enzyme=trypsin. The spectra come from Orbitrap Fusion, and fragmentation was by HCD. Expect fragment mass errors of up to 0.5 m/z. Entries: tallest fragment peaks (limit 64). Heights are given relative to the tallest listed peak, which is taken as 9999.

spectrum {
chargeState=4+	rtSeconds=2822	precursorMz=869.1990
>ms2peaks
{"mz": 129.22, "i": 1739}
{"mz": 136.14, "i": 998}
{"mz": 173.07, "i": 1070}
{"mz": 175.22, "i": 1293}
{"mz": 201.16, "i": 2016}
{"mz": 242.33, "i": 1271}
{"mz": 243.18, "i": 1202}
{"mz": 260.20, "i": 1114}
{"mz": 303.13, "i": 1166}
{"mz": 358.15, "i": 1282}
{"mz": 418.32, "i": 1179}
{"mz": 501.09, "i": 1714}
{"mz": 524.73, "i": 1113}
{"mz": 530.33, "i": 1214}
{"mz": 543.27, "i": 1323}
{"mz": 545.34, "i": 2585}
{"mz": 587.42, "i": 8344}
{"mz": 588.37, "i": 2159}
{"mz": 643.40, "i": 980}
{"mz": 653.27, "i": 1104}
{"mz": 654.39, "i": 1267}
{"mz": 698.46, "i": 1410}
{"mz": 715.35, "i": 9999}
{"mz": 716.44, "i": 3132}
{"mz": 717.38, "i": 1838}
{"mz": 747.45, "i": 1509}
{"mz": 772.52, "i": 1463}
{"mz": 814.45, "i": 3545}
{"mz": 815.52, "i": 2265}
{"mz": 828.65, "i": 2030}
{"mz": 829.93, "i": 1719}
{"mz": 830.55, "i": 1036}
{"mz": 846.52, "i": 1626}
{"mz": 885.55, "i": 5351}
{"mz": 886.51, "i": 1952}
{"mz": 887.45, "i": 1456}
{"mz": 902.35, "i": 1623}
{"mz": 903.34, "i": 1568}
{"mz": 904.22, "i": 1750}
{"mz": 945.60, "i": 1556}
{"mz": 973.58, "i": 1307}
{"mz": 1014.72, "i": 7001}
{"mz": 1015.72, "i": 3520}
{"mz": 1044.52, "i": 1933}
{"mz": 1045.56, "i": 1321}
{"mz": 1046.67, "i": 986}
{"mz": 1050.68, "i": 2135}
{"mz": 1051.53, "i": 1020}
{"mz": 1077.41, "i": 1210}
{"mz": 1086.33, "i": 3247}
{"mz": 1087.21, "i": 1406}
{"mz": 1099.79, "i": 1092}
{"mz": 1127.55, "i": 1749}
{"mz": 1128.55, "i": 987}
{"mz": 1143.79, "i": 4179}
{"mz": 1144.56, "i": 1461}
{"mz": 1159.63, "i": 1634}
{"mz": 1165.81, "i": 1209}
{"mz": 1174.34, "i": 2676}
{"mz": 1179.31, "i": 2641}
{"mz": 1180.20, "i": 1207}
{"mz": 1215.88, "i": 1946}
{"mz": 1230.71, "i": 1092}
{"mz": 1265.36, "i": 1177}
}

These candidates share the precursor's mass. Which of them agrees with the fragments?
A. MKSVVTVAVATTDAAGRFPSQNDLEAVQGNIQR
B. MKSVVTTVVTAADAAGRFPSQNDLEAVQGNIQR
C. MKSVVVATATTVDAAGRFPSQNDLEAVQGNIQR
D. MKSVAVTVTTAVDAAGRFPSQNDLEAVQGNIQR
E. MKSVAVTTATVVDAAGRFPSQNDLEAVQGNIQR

B, sequence MKSVVTTVVTAADAAGRFPSQNDLEAVQGNIQR.

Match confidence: 99%
Assignments:
715.35	y6
587.42	y5
1014.72	y9
885.55	y8
1143.79	y21++
814.45	y7
1015.72	y9 iso1
1086.33	y20++
716.44	y6 iso1
1174.34	b23++
1179.31	y22++
545.34	b5
815.52	y7 iso1
588.37	y5 iso1
1050.68	y19++ or b21-H2O++
886.51	y8 iso1
1127.55	y10
829.93	b17++
846.52	b8
945.60	b9
747.45	b7
698.46	y6-NH3
175.22	y1
530.33	y4
418.32	a4
1265.36	y24++
303.13	y2
260.20	b2
1230.71	b24++
1128.55	y10 iso1